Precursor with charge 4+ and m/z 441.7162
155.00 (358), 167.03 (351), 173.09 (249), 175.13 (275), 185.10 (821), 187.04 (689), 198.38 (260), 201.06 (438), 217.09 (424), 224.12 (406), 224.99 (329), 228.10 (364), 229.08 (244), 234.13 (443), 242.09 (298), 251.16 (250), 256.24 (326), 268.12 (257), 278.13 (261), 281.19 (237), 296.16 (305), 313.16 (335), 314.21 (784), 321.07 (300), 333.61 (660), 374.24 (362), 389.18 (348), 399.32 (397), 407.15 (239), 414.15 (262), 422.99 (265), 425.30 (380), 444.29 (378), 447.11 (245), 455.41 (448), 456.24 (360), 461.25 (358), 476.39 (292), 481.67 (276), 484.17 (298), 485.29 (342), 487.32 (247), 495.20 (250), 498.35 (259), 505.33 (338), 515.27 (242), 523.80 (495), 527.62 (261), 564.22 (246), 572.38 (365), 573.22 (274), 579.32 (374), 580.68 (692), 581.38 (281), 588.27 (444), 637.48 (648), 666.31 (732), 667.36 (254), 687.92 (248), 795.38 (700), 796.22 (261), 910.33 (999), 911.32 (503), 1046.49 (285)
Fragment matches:
ion	m/z
y1 +R[Label:13C(6)15N(4)]	185.10
y2 +E	314.21
y4 +K[Label:13C(6)15N(2)]E	579.32
y5 +S	666.31
y6 +E	795.38
y7 +D	910.33
y8 +K[Label:13C(6)15N(2)]	1046.49
y8++	523.80
y9++ +N	580.68
y10++ +L	637.48
y11++ +T	687.92
b9++	485.29
b14+++	527.62
b2-H2O	228.10
b9-H2O++	476.39
y5 isotope	667.36
y6 isotope	796.22
y7 isotope	911.32
Peptide: MNGSTLNK[Label:13C(6)15N(2)]DESK[Label:13C(6)15N(2)]EER[Label:13C(6)15N(4)] - 99%
Mods: a heavy SILAC label on K8, a heavy SILAC label on K12 and a heavy SILAC label on R15
Molecular formula: C50[13C]18H116N14[15N]8O29S
Calculated monoisotopic mass: 1762.8366 Da
Mass error: -0.5 ppm
Bond coverage: 10 of 14
From protein: Ubiquitin carboxyl-terminal hydrolase 48 (USP48, Q86UV5)
Species: Homo sapiens
Observed mass: 1762.836 Da
Residues whose order the peaks leave open: M1-S4, K12-E13

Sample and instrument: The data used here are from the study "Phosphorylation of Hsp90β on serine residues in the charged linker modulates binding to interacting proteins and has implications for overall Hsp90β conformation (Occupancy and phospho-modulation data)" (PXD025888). This one is from Homo sapiens. Acquisition instrument: Orbitrap Fusion. The fragment scans are low resolution (about ±0.5 m/z).